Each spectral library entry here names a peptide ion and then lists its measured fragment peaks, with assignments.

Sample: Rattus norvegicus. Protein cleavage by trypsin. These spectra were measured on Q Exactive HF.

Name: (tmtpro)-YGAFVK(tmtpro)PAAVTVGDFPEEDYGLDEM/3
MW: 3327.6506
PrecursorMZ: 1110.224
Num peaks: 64
120.081 9 imm F
136.076 16 imm Y
138.055 8
204.087 7
217.082 6 ED-CO internal
227.103 10 PE internal
230.170 11
245.077 13 ED internal
261.090 12 y2-H2O
305.215 15 intact tag
356.147 11 PEE internal
376.252 6
388.288 8
418.299 6
451.320 23
468.277 16 b1
471.172 24 PEED internal
489.336 7
508.342 6
567.346 11
596.337 10 b3
605.396 7
606.241 7
647.405 6
652.396 15
691.260 8 PEEDYG internal
702.447 19
720.494 12
743.406 14 b4
753.426 13
765.482 13
794.474 10
842.472 17 b5
851.496 7
866.510 26
919.367 8
965.579 28
975.616 13
1071.128 9
1114.637 9
1119.658 12
1128.644 7
1197.462 9 y10
1246.783 8 a6
1274.777 99 b6
1329.773 7
1331.679 8
1442.865 25 b8
1485.910 7 a9
1513.903 51 b9
1584.979 9 a10
1612.972 67 b10
1686.870 10
1696.009 22 b11-H2O
1714.019 47 b11
1795.078 20 b12-H2O
1813.088 20 b12
1870.107 11 b13
1966.119 11
1985.138 100 b14
2104.212 22 a15
2122.235 56
2132.207 39 b15
2602.383 11 b19
Confidence in the match: firm, 99%

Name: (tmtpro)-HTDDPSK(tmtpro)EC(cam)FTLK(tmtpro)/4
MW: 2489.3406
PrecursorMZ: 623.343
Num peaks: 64
110.071 8 imm H
120.081 10 imm F
175.119 5
187.144 5
207.643 7
221.640 9 b1++
230.170 11
233.181 4
280.112 4
305.215 18 intact tag
323.225 7
388.288 17
404.284 5
425.215 9
442.274 16 b1
451.320 58 y1
508.342 5
543.319 8 b2
552.355 11
564.405 34 y2
599.384 5
640.337 6 b3-H2O
658.349 28 b3
665.453 32 y3
707.353 7
718.446 4
726.376 7
730.389 4
746.439 14 PSK(tmtpro)E internal
755.365 24 b4-H2O
773.376 100 b4
812.521 14 y4
857.426 5
870.428 5 b5
887.513 19
906.469 6 PSK(tmtpro)EC(cam) internal
939.451 5 b6-H2O
957.461 7 b6
972.553 7 y5
980.469 32
1371.755 9 b7-H2O
1389.763 23 b7
1442.767 6
1500.797 8 b8-H2O
1518.806 33 b8
1530.713 6
1533.896 5 y7
1535.833 4
1560.859 4
1569.818 4
1587.828 14
1620.928 7 y8
1650.842 9
1677.834 6
1705.957 5
1706.838 9
1707.939 6
1710.849 27
1710.971 20
1717.982 13 y9
1866.972 27
1867.090 62
1894.032 10
1908.946 6 b11-H2O
Confidence in the match: firm, 99%